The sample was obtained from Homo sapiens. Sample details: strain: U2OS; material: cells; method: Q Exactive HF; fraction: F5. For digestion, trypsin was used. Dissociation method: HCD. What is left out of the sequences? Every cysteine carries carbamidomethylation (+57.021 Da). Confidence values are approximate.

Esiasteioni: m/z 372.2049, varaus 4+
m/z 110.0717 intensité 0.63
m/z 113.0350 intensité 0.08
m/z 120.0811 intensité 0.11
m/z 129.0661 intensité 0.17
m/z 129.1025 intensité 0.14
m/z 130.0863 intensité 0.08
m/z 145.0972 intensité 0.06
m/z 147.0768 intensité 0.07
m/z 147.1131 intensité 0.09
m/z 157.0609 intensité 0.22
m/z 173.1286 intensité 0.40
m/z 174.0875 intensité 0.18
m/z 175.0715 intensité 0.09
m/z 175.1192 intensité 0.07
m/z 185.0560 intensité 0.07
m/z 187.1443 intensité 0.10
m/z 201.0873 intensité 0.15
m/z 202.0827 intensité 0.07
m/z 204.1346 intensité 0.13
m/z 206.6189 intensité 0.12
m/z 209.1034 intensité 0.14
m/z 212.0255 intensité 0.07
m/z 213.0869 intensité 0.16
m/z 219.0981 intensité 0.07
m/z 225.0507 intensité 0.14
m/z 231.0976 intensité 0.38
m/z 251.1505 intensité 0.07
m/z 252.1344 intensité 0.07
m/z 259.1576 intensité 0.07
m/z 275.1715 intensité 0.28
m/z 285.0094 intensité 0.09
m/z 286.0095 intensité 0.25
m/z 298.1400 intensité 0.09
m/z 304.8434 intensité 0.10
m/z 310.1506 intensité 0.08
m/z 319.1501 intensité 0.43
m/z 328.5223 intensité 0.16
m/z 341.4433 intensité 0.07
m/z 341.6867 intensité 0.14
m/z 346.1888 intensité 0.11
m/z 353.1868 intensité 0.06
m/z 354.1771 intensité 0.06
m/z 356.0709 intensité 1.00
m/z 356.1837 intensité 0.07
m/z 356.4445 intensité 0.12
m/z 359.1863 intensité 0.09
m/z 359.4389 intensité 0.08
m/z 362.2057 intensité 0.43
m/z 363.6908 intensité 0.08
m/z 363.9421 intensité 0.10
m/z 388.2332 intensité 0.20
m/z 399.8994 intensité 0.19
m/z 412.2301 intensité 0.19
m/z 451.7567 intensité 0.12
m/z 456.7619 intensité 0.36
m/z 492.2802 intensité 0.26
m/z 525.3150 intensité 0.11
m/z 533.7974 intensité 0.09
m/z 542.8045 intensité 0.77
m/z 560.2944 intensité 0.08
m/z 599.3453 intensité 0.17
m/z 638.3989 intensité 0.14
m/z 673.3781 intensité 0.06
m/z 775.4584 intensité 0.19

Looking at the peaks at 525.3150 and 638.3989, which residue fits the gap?
Here the gap is 113.0839, a match for leucine or isoleucine (L/I) with its residue mass of 113.0841.

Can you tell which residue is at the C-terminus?
K = lysine.

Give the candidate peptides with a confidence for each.
NSSLTAHHIIHAGK [confident]

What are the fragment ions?
110.0717 (imm H); 129.0661 (internal AG); 129.1025 (y_1-H2O+); 130.0863 (y_1-NH3+); 147.0768 (internal SS-CO); 147.1131 (y_1+); 157.0609 (internal SS-H2O); 174.0875 (a_2+); 175.0715 (internal SS); 185.0560 (b_2-NH3+); 202.0827 (b_2+); 204.1346 (y_2+); 206.6189 (y_4++); 209.1034 (internal AH); 251.1505 (internal HI); 259.1576 (y_7+++); 275.1715 (y_3+); 304.8434 (y_8+++); 310.1506 (internal TAH); 328.5223 (y_9+++); 362.2057 (y_10+++); 388.2332 (y_7++); 399.8994 (y_11+++); 412.2301 (y_4+); 456.7619 (y_8++); 492.2802 (y_9++); 525.3150 (y_5+); 533.7974 (y_10-H2O++); 542.8045 (y_10++); 599.3453 (y_11++); 638.3989 (y_6+); 775.4584 (y_7+)

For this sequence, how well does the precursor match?
Theoretical m/z = 372.2035, thus error = +3.8 ppm.

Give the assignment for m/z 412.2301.
m/z 412.2301, ion y_4+, the last 4 residues (HAGK), charge 1+.

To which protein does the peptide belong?
Zinc finger protein 841 (ZNF841, Q6ZN19), residues 297 to 310.